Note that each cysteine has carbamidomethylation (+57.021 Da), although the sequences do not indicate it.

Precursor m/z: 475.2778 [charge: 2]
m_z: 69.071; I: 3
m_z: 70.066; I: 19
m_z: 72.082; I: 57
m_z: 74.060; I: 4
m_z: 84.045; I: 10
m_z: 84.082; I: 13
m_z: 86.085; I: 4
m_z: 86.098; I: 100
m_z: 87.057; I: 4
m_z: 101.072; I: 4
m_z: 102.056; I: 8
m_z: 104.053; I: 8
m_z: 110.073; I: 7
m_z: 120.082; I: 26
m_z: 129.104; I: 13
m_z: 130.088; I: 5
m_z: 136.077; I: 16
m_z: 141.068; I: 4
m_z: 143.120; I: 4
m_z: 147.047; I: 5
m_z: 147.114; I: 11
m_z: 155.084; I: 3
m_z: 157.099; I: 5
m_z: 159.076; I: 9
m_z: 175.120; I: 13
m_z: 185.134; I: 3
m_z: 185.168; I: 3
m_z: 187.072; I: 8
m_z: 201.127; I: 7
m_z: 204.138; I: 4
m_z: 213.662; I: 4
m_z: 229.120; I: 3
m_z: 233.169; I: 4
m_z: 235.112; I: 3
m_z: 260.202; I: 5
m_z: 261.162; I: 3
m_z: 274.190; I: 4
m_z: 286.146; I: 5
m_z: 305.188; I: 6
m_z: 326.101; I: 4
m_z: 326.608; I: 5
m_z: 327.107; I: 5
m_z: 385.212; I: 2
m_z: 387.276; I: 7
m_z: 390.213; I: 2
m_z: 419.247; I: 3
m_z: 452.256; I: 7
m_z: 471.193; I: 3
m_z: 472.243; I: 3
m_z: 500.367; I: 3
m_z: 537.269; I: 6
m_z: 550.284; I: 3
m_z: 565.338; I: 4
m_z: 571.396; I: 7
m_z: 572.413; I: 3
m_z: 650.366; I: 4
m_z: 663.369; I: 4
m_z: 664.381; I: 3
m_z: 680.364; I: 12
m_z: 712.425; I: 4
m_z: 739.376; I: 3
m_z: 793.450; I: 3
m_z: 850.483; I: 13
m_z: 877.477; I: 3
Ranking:
  VGIDIFTGK (0.99)
Molecular formula: C44H72N10O13 | Calculated monoisotopic mass: 948.5280 Da | Intensity explained: 60% | Backbone bonds with an ion: 8 of 8 | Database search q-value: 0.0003 | Measured neutral mass: 948.541 Da | Cleavage: one end was not made by the enzyme | Order not shown by the fragments: none
Peak labels: 72.082 (Imm-V) | 74.060 (Imm-T) | 84.082 (Imm-K-NH3) | 86.098 (Imm-L/I) | 120.082 (Imm-F) | 129.104 (a2) | 130.088 (y1-NH3) | 141.068 (int TG-H2O) | 147.114 (y1) | 157.099 (b2) | 159.076 (int TG) | 201.127 (int ID-CO) | 204.138 (y2) | 229.120 (int ID) | 233.169 (int IF-CO) | 261.162 (int IF) | 286.146 (int GID) | 305.188 (y3) | 385.212 (b4) | 452.256 (y4) | 565.338 (y5) | 680.364 (y6) | 793.450 (y7) | 850.483 (y8)

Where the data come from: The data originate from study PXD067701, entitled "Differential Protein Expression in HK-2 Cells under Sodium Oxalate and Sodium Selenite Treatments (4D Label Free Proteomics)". The sample was prepared from Homo sapiens. The sample: strain: HK-2; material: cells; treatment: sodium oxalate. Proteins were digested with trypsin. The fragmentation method was HCD, and the measurements were made on Q Exactive.